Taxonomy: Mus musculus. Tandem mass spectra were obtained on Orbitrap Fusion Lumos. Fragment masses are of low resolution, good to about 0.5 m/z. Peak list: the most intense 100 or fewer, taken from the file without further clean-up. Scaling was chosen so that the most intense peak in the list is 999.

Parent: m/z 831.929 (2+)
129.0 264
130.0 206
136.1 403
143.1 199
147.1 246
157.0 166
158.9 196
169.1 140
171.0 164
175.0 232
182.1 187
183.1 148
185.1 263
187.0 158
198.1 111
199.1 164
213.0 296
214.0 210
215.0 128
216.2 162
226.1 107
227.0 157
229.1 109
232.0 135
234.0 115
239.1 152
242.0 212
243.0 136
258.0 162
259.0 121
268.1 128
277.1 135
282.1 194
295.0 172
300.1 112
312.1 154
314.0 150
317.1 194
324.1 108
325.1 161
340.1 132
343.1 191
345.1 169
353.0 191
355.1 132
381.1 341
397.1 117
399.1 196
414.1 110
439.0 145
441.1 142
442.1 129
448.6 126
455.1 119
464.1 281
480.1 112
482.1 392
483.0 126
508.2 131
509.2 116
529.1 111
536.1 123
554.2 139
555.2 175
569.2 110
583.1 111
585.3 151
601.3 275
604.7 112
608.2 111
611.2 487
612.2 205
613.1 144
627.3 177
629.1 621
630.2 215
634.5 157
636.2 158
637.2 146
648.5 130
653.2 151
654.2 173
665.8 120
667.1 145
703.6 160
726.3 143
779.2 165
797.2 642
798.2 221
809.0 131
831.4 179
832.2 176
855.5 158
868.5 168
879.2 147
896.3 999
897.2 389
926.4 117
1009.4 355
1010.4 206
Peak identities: 147.1: y1+ | 896.3: y7+ | 1009.4: y8+ | 129.0: y1-H2O+ | 314.0: y2+ or b3+ | 636.2: b6-H2O+ or y5-H2O+ | 654.2: b6+ or y5+ | 897.2: y7+ M+1 | 1010.4: y8+ M+1
Peptide matches:
  EALPQDLEIQVIS(ph)K	65%
  RTSVGSRPPAVRGS(ph)R	5%
  anything else	30%
More than one peptide fits the precursor and some of the fragments.